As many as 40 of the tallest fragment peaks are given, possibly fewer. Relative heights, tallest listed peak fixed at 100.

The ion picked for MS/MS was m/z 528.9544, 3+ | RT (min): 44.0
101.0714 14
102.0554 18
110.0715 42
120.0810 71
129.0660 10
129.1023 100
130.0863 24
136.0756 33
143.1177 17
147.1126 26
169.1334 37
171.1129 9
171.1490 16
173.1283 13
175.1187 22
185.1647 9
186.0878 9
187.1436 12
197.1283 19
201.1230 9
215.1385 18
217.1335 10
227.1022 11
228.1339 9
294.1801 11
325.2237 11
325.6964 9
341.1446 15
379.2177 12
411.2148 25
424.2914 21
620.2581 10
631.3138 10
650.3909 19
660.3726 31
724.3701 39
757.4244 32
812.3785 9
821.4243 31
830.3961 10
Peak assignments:
- 102.0554: Imm-E
- 120.0810: Imm-F
- 129.1023: y1-H2O
- 130.0863: y1-NH3
- 147.1126: y1
- 169.1334: a2
- 197.1283: b2
- 227.1022: internal PE
- 294.1801: y2
- 325.2237: b3
- 325.6964: b6^2+
- 341.1446: internal PEN
- 379.2177: y7-CH4SO^2+
- 411.2148: y7^2+
- 424.2914: b4
- 650.3909: b6
- 660.3726: y6-CH4SO
- 724.3701: y6
- 757.4244: y7-CH4SO
- 821.4243: y7
Top candidate: PVKVPENPPSM(ox)VFK
Certainty: 98%
Mods: oxidation on M11; Elemental formula: C73H117N17O20S; Calculated mass: 1583.8382 Da; Precursor error: +2.0 ppm; Explained intensity: 66%; Cleavages seen: 8 of 13; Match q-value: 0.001; Stretches of unproven order: P1-V2, P5-E6, P9-V12

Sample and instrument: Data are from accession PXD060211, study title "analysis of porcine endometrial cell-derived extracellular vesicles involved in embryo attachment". The sample was taken from Sus scrofa domesticus. Sample details: strain: primary endometrial cells; material: extracellular vesicles from cell culture medium; medium: DMEM without fetal bovine serum. Proteolysis: trypsin. The peptides were measured on Q Exactive.